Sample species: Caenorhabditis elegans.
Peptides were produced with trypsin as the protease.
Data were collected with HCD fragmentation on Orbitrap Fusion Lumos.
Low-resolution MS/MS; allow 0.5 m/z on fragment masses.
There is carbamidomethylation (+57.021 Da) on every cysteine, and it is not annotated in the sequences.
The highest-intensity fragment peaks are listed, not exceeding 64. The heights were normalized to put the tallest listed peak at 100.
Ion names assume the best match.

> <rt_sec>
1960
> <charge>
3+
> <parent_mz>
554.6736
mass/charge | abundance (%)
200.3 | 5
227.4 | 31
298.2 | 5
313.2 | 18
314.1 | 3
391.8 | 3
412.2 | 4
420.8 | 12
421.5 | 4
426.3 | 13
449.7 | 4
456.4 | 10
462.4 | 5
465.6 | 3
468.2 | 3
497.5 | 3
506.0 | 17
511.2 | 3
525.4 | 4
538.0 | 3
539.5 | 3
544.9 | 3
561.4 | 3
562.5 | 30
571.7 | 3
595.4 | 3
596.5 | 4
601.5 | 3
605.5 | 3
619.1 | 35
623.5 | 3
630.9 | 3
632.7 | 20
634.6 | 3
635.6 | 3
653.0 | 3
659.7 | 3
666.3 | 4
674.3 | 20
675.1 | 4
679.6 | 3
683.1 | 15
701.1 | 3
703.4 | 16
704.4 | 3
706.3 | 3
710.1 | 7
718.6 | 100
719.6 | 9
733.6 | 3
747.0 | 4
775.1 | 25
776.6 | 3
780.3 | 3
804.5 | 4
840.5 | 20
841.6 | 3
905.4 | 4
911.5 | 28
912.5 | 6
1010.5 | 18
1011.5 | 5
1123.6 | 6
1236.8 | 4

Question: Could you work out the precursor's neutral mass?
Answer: The m/z less the proton mass (1.00728), all multiplied by 3, is 1660.999 Da.

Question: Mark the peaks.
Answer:
462.4	y4
561.4	y5 +V
632.7	y6 +A
703.4	y7 +A
840.5	y8 +H
420.8	y8^2
911.5	y9 +A
456.4	y9^2
1010.5	y10 +V
506.0	y10^2
1123.6	y11 +L
562.5	y11^2
1236.8	y12 +L
619.1	y12^2
683.1	y13^2 +Q
718.6	y14^2 +A
775.1	y15^2 +L
227.4	b2 +LL
298.2	b3 +A
426.3	b4 +Q
539.5	b5 +L
674.3	y13-18^2 or y13-17^2
704.4	y7+i
841.6	y8+i
912.5	y9+i
1011.5	y10+i

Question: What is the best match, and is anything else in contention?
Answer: LLAQLLVAHAAVSSIR
ID confidence: secure, 99%

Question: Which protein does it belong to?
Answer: MICOS complex subunit MIC60-1 (immt-1, Q22505), residues 661 to 676.

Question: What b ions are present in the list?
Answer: b2, b3, b4 and b5.

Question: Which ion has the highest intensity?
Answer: The peak at m/z 718.6 is y14^2: the last 14 residues (AQLLVAHAAVSSIR), charge 2+.

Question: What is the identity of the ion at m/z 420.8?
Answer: The identity of the m/z 420.8 peak is y8^2: the last 8 residues (HAAVSSIR), charge 2+.